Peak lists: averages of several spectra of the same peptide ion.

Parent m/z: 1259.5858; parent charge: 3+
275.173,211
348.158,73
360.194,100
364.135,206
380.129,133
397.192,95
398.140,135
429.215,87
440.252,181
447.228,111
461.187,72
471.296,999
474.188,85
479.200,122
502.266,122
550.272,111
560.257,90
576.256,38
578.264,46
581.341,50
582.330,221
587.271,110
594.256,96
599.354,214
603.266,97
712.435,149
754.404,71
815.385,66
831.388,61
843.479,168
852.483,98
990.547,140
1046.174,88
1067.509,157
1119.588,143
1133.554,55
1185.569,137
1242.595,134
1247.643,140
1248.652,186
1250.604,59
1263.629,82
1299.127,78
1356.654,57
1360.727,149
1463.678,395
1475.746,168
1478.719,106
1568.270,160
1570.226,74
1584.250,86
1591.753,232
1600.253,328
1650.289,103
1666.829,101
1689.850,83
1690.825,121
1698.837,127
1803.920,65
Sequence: YSMPVPMM(+15.99)NIINGGEHADNN(+0.98)VDIQEFMIQPVGAK (prob. 40%); YSMPVPM(+15.99)MNIINGGEHADNN(+0.98)VDIQEFMIQPVGAK (prob. 35%); YSMPVPM(+15.99)MNIINGGEHADN(+0.98)NVDIQEFMIQPVGAK (prob. 15%); YSMPVPM(+15.99)MNIIN(+0.98)GGEHADNNVDIQEFMIQPVGAK (prob. 5%)
The peaks do not settle the modification site.
Ion assignments under the best match: 275.173 [y3] | 471.296 [y5] | 599.354 [y6] | 712.435 [y7] | 843.479 [y8] | 990.547 [y9] | 1119.588 [y10] | 1247.643 [y11] | 1360.727 [y12] | 1475.746 [y13] | 1689.850 [y15] | 1803.920 [y16] | 1185.569 [y22^2+] | 1242.595 [y23^2+] | 1299.127 [y24^2+] | 1600.253 [y29^2+] | 479.200 [b4] | 578.264 [b5] | 582.330 [y6-NH3] | 1568.270 [y29-CH4SO^2+] | 1591.753 [y29-NH3^2+] | 364.135 [b3-H2O] | 461.187 [b4-H2O] | 560.257 [b5-H2O] | 550.272 [a5] | 603.266 [internal PMM(+15.99)NI] | 1248.652 [y11 isotope]

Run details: The material is from Escherichia coli. Fragmentation | HCD.